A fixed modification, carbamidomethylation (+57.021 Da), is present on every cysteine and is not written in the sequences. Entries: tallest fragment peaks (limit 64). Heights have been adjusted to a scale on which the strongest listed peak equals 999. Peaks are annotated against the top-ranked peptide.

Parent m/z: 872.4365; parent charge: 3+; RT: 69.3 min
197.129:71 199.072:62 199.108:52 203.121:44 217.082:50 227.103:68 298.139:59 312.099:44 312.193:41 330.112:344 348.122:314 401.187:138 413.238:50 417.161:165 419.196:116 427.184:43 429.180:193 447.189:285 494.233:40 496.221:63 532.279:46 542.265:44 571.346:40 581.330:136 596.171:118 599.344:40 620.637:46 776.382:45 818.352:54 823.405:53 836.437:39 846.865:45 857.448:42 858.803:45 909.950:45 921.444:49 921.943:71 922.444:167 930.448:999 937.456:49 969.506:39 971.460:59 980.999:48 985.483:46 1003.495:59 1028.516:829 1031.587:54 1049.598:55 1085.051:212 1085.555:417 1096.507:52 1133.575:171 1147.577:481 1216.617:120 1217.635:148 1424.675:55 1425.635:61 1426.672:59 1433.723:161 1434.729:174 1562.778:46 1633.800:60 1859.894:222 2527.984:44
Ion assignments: 1133.575 (y8), 1433.723 (y11 +SNV), 1633.800 (y13 +AE), 1859.894 (y15 +PE), 930.448 (y15^2+), 1028.516 (y17^2+ +PV), 1085.051 (y18^2+ +I), 217.082 (b2 +ES), 348.122 (b3 +M), 447.189 (b4 +V), 921.444 (y15-18^2+), 921.943 (y15-17^2+), 199.072 (b2-18), 330.112 (b3-18), 429.180 (b4-18), 542.265 (b5-18), 419.196 (a4), 197.129 (int(PV)), 199.108 (int(PE-28)), 227.103 (int(PE)), 298.139 (int(PEA)), 417.161 (int(EAES)), 427.184 (int(PEAE)), 1085.555 (y18^2+ isotope), 1434.729 (y11 isotope)
First choice: ESMVIPVPEAESNVNYYNRLYK
Certainty: fairly high
Modified residues: none; Calculated monoisotopic mass: 2614.2737 Da; Source protein: Enhancer of polycomb homolog 2 (EPC2, Q52LR7); Taxon: Homo sapiens; Precursor neutral mass: 2614.288 Da; Stretches of unproven order: E1-S2, P6-V7, P8-E9, A10-E11, S12-V14, N15-K22

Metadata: Sample source (organism): Homo sapiens. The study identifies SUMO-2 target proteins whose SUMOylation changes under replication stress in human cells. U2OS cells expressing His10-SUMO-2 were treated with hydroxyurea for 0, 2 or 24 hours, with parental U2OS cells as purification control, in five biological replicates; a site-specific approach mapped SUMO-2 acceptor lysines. Recorded for this sample: strain: U2OS; treatment: untreated; time: 0 h; extract: His10-SUMO-2 conjugate purification (denaturing). Digestion protease: trypsin. Acquired with HCD fragmentation.